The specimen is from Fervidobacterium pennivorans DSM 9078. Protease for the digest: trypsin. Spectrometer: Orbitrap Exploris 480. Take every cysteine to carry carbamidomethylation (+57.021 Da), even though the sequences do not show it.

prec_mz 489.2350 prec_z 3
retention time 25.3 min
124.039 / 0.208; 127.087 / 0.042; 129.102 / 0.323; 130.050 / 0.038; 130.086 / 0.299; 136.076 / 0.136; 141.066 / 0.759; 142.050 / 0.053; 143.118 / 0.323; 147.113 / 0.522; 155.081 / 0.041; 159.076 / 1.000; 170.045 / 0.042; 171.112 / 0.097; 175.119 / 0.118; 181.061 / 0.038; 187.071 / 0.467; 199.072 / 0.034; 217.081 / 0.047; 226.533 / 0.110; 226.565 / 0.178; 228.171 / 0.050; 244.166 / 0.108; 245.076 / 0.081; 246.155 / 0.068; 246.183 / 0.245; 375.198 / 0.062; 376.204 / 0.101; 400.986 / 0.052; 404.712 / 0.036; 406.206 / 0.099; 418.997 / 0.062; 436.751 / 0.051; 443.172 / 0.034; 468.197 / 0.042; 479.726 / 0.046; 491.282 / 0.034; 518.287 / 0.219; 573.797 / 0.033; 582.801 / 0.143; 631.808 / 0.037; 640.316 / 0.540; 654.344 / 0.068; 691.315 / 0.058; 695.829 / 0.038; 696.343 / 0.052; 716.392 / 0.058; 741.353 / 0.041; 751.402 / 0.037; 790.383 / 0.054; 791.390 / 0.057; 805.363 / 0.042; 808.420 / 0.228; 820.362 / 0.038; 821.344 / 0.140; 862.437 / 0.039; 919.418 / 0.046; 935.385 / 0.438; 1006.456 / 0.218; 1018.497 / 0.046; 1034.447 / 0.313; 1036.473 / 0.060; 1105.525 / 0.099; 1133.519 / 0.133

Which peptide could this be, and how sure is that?
GEDEYRGAENVVK
Conf.: near certain
Close rivals: none

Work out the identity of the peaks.
  147.113 y1
  246.183 y2
  716.392 y7
  436.751 y8++
  518.287 y9++
  582.801 y10++
  640.316 y11++
  187.071 b2
  129.102 y1-H2O
  130.086 y1-NH3
  228.171 y2-H2O
  573.797 y10-H2O++
  631.808 y11-NH3++
  695.829 y12-H2O++
  159.076 a2
  217.081 internal ED-CO
  245.076 internal ED
  136.076 imm(Y)

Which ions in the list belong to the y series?
y1, y2, y7, y8, y9, y10 and y11.

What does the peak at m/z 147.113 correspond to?
Peak at m/z 147.113, assigned y1: the last residue (K), charge 1+.

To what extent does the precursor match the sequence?
Computed m/z 489.2354, giving -0.9 ppm error.

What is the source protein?
DUF3798 domain-containing protein (Ferpe_1690, H9UE05), residues 35 to 47.